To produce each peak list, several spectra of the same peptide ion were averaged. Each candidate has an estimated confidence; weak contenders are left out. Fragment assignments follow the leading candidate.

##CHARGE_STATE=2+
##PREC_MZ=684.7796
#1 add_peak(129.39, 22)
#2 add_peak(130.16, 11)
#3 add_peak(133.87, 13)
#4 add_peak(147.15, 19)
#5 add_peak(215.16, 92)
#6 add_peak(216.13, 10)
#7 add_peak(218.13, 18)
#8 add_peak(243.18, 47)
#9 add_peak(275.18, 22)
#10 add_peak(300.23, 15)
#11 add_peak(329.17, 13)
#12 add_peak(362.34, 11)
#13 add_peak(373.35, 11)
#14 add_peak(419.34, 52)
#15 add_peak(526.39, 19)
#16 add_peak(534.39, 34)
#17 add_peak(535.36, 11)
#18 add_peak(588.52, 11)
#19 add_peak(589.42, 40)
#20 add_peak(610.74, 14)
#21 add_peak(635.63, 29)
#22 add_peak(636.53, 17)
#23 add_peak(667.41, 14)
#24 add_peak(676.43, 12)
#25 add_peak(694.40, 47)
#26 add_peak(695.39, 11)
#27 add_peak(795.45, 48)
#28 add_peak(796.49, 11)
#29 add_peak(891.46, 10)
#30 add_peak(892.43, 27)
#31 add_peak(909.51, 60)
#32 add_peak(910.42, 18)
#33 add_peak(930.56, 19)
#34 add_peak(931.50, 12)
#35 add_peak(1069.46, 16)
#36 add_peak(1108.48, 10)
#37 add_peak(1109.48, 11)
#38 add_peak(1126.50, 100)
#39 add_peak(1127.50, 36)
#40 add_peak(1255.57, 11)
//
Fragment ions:
147.15 → y1
218.13 → y2
275.18 → y3
362.34 → y4
419.34 → y5
534.39 → y6
694.40 → y7
795.45 → y8
909.51 → y9
1069.46 → y10
1126.50 → y11
1255.57 → y12
243.18 → b2
300.23 → b3
891.46 → y9-H2O
892.43 → y9-NH3
526.39 → y10-H2O 2+
1108.48 → y11-H2O
1109.48 → y11-NH3
215.16 → a2
535.36 → y6 13C
695.39 → y7 13C
796.49 → y8 13C
910.42 → y9 13C
1127.50 → y11 13C
Rank 1: LEGC(+57.02)NTC(+57.02)DGSGAK 99%
Chemical formula: C51H85N17O23S2 | Theoretical neutral mass: 1367.5446 Da | Bonds covered: 12 of 12 | Order taken from the database: none

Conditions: Sample origin: Zea mays. Fragmentation used: HCD. Fragment tolerance: 0.5 m/z.